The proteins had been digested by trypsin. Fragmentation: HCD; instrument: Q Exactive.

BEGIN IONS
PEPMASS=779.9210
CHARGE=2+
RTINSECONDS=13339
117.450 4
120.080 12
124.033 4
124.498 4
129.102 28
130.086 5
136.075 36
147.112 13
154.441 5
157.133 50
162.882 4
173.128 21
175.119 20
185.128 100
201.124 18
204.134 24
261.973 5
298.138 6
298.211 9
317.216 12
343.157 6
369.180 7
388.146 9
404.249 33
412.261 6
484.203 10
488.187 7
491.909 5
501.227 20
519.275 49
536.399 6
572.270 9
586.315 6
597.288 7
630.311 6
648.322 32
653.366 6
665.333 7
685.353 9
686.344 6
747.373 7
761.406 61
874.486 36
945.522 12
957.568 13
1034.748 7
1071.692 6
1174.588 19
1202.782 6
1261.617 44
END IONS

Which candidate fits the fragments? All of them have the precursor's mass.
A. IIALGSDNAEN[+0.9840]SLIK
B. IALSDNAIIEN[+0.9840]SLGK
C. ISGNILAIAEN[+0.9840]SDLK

B

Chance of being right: 99%
Peak identities: b2 185.128, y7 761.406, a2 157.133, y5 519.275, y12 1261.617, y8 874.486, y4 404.249, y6 648.322, y1-H2O 129.102, y2 204.134, int LS-CO 173.128, y11 1174.588, int LS 201.124, y1 147.112, y3 317.216, y9 945.522, b3 298.211, int SDNA 388.146, b7 685.353, b6-NH3 597.288, y6-H2O 630.311, y1-NH3 130.086